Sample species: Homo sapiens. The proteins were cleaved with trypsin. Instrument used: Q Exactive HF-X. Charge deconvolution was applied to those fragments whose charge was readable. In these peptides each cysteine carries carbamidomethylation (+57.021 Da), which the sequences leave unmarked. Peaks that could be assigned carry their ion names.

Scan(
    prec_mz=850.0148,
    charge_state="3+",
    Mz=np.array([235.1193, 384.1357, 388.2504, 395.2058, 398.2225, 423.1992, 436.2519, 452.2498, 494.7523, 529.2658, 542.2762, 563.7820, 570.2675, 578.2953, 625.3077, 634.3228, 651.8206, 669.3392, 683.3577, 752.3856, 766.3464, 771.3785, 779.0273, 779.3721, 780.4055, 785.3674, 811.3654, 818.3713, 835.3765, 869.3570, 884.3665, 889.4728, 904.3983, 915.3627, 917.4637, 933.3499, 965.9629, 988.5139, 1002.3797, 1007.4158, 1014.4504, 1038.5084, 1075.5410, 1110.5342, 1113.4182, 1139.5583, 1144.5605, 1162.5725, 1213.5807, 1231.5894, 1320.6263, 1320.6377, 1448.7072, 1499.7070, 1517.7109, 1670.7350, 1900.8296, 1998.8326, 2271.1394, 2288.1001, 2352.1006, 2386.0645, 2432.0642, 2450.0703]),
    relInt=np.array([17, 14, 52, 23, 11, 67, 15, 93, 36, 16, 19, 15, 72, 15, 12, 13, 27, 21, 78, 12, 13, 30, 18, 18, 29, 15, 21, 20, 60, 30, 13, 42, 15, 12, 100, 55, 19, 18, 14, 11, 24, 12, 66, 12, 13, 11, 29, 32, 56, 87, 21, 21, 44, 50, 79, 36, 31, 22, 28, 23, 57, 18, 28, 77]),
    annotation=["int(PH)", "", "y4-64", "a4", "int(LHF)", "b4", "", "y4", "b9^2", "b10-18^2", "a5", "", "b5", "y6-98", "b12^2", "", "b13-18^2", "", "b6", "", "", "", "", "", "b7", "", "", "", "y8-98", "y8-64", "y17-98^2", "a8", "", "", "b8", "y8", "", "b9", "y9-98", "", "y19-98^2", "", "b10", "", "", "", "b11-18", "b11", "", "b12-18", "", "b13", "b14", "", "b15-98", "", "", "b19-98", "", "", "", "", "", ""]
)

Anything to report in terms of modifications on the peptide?
Yes, record phosphorylation on S15, phosphorylation on S19, oxidation on M22 and a SILAC label on K23.

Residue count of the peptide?
The peptide is 23 residues long.

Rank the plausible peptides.
DGLHFLPHASSSAQS[Phospho]PCGS[Phospho]PGM[Oxidation]K[Label:2H(4)], near certain

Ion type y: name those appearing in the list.
y4 and y8.

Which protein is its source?
Girdin (CCDC88A, Q3V6T2), residues 219 to 241.

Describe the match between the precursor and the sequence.
The error is -1.5 ppm, given a calculated m/z of 850.0160.